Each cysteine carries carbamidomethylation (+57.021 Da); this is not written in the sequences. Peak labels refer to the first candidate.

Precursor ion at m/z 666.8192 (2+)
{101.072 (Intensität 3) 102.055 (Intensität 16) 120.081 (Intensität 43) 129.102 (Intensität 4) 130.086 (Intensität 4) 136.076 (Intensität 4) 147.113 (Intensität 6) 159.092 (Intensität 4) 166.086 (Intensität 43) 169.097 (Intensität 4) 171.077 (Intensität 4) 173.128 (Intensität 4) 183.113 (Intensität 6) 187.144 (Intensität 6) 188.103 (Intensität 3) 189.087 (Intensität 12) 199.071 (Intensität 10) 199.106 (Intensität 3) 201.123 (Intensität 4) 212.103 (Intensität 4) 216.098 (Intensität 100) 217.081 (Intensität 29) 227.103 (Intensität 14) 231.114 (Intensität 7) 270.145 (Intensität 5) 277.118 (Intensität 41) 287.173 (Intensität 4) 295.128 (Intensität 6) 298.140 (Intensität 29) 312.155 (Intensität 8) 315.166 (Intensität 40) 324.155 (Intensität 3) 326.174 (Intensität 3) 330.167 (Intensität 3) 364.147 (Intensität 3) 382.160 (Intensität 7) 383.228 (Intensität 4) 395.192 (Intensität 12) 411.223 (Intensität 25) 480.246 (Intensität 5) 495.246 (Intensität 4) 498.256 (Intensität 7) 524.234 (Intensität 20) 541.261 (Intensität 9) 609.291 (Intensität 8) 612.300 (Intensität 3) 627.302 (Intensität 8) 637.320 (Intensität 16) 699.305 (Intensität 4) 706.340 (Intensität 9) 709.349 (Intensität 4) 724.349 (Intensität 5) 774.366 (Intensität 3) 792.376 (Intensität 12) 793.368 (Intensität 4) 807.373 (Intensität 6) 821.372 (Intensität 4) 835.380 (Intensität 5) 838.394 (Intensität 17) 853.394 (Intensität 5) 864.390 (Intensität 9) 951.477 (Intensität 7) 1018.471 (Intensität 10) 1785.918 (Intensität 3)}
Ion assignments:
m/z 102.055: Imm-E
m/z 120.081: Imm-F
m/z 166.086: y1
m/z 169.097: internal-PA
m/z 173.128: internal-LS-CO
m/z 183.113: internal-LS-H2O
m/z 188.103: a2
m/z 189.087: internal-SE-CO
m/z 199.071: b2-NH3
m/z 199.106: internal-PE-CO
m/z 201.123: internal-LS
m/z 216.098: b2
m/z 217.081: internal-SE
m/z 227.103: internal-PE
m/z 277.118: y2-H2O
m/z 287.173: a3
m/z 295.128: y2
m/z 298.140: b3-NH3
m/z 312.155: internal-ELS-H2O
m/z 315.166: b3
m/z 324.155: internal-PEP
m/z 330.167: internal-ELS
m/z 364.147: y3-H2O
m/z 382.160: y3
m/z 395.192: b4-NH3
m/z 411.223: internal-PAEL
m/z 495.246: y4
m/z 498.256: internal-PAELS
m/z 524.234: b5-NH3
m/z 541.261: b5
m/z 627.302: internal-PAELSE
m/z 637.320: internal-PEPAEL
m/z 709.349: b7
m/z 774.366: y7-H2O
m/z 792.376: y7
m/z 821.372: b8-NH3
m/z 838.394: b8
m/z 951.477: b9
m/z 1018.471: y9
Assignment: TNVPEPAELSEF
Confidence: 99%
Mods: none | Elemental formula: C59H89N13O22 | Calculated mass: 1331.6245 Da | Precursor error: -0.5 ppm | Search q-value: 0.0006 | Peptide ends: one end was not made by the enzyme | Stretches of unproven order: T1-N2, P4-E5, P6-A7

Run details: Biological source: Arabidopsis thaliana. Sample conditions: strain: Col-0; material: root; treatment: biotin 150 µM, 1 h; extract: streptavidin pull-down of biotinylated proteins. Proteolysis was carried out with trypsin. The instrument in this experiment was Q Exactive HF. These are deconvoluted peaks, so an ion of higher charge, the precursor included, can appear at its 1+ m/z.